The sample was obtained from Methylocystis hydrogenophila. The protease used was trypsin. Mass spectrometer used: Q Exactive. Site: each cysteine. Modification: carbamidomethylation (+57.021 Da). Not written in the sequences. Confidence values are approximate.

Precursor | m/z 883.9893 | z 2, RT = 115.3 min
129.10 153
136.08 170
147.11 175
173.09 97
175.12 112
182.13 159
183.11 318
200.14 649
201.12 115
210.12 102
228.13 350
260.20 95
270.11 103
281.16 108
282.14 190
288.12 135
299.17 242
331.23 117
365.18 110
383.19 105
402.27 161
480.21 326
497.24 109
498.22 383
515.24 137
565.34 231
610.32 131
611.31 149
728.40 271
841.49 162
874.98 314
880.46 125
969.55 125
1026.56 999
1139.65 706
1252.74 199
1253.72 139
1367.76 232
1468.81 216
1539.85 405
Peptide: QVATDILGQLYYAALK (very high, 99%)
Modified residues: none
Formula: C82H131N19O24
Monoisotopic mass: 1765.9614 Da
Intensity explained: 81%
Bond coverage: 13 of 15
Source protein: DUF4214 domain-containing protein (EHO51_00090, A0A3G8M069)
Stretches of unproven order: Q1-V2
Peak assignments: y9 (1026.56), y10 (1139.65), a2 (200.14), y14 (1539.85), b5-NH3 (498.22), b2 (228.13), prec-H2O++ (874.98), y6 (728.40), b3 (299.17), y12 (1367.76), y13 (1468.81), y11 (1252.74), b3-NH3 (282.14), y1 (147.11), Imm-Y (136.08), y7 (841.49), y4 (402.27), y1-H2O (129.10), b6-NH3 (611.31), internal ATD (288.12), b6-H2O (610.32), y8 (969.55), y3 (331.23), b5-H2O (497.24), b3-H2O (281.16), b4-NH3 (383.19), internal ATD-H2O (270.11), b2-H2O (210.12), internal AT (173.09), y2 (260.20)